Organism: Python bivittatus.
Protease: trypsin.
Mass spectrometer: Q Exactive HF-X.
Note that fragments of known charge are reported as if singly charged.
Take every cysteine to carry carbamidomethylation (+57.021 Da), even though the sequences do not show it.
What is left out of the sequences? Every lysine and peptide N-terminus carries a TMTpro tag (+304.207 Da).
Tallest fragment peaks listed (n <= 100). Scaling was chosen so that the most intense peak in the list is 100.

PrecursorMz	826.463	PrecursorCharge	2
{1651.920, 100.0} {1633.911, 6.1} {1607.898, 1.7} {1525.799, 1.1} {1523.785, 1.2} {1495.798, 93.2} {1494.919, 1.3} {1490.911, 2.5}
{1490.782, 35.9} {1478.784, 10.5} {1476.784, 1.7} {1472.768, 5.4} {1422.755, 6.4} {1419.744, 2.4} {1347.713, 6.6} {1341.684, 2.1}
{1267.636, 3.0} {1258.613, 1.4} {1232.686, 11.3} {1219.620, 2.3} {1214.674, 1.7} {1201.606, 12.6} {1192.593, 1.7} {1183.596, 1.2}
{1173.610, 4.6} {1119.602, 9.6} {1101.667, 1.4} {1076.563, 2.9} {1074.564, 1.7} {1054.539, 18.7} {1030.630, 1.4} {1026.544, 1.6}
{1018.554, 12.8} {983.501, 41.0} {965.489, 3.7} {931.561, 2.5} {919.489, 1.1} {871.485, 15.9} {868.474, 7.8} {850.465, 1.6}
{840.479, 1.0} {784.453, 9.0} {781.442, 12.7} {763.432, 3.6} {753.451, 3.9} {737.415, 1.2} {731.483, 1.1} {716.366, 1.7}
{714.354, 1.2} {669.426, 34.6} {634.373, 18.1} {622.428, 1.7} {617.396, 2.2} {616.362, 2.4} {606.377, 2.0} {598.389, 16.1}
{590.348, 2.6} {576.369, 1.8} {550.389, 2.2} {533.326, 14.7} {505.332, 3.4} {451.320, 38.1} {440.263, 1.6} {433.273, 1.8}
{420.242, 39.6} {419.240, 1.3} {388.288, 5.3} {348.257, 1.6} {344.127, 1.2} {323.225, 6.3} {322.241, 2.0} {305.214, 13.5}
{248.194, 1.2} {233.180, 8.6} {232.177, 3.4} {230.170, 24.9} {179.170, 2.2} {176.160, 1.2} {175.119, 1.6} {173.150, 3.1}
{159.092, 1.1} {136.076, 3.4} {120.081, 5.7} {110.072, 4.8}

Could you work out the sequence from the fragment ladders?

The precursor is at m/z 826.463, its charge is 2+, and its neutral mass is 1650.911 Da.

y ions in order from the C-terminus, measured from water plus a proton (19.018):
y1 451.320: +432.302 = K(+304.21)
y2 598.389: +147.069 = F
y3 669.426: +71.037 = A
y4 784.453: +115.027 = D
y5 871.485: +87.032 = S
y6 1018.554: +147.069 = F
y7 1119.602: +101.048 = T
y8 1232.686: +113.084 = L/I
Subtracting the last y ion from MH+: 419.23 = D with the terminal +304.21

b series, N-terminal residue first, counted from a proton (1.007):
b1 420.242: +419.235 = D with the terminal +304.21
b2 533.326: +113.084 = L/I
b3 634.373: +101.047 = T
b4 781.442: +147.069 = F
b5 868.474: +87.032 = S
b6 983.501: +115.027 = D
b7 1054.539: +71.038 = A
b8 1201.606: +147.067 = F
(MH+ - H2O) less the final b ion: 432.30 = K(+304.21)

Matched peptide: DLTFSDAFK. Calculated mass: 1650.911 Da. Note that the steps do not separate L from I.

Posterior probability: 99%
Peak assignments:
* 120.08 = immonium F
* 305.21 = tag ion
* 420.24 = b1
* 451.32 = y1
* 505.33 = a2
* 533.33 = b2
* 598.39 = y2
* 606.38 = a3
* 616.36 = b3-H2O
* 634.37 = b3
* 669.43 = y3
* 753.45 = a4
* 763.43 = b4-H2O
* 781.44 = b4
* 784.45 = y4
* 840.48 = a5
* 850.47 = b5-H2O
* 868.47 = b5
* 871.49 = y5
* 965.49 = b6-H2O
* 983.50 = b6
* 1018.55 = y6
* 1026.54 = a7
* 1054.54 = b7
* 1119.60 = y7
* 1173.61 = a8
* 1183.60 = b8-H2O
* 1201.61 = b8
* 1214.67 = y8-H2O
* 1232.69 = y8
* 1651.92 = prec